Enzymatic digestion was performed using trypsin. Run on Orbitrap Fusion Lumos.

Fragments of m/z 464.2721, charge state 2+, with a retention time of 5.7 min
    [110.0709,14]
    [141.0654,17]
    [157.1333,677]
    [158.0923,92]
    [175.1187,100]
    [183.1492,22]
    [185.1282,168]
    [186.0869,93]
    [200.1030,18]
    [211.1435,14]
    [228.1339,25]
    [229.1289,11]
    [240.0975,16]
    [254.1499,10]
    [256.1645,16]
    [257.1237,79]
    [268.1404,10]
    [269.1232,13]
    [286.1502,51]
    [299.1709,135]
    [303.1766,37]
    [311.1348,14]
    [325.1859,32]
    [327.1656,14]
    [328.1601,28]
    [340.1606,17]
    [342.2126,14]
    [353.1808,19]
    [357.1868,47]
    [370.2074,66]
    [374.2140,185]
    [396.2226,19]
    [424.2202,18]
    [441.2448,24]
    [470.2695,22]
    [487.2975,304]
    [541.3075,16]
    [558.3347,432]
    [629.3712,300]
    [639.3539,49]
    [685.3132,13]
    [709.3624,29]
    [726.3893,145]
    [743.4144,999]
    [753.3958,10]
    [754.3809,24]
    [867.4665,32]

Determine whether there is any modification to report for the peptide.
Modifications to report: none.

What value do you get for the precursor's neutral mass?
The m/z less the proton mass (1.00728), all multiplied by 2, is 926.530 Da.

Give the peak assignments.
157.1333 [a2], 158.0923 [y1-NH3], 175.1187 [y1], 185.1282 [b2], 186.0869 [internal NA], 200.1030 [internal AQ], 228.1339 [internal IN], 256.1645 [internal AAL], 257.1237 [internal NAA], 286.1502 [y2-NH3], 299.1709 [b3], 303.1766 [y2], 342.2126 [a4], 353.1808 [b4-NH3], 357.1868 [y3-NH3], 370.2074 [b4], 374.2140 [y3], 424.2202 [b5-NH3], 441.2448 [b5], 470.2695 [y4-NH3], 487.2975 [y4], 541.3075 [y5-NH3], 558.3347 [y5], 629.3712 [y6], 726.3893 [y7-NH3], 743.4144 [y7]

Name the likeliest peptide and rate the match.
AINAALAQR
Estimated probability: 0.99
Runners-up: none found

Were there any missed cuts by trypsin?
Zero missed sites.

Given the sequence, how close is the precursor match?
The computed m/z is 464.2722; the error is therefore -0.1 ppm.

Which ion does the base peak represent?
The peak at m/z 743.4144 is y7: the last 7 residues (NAALAQR), charge 1+.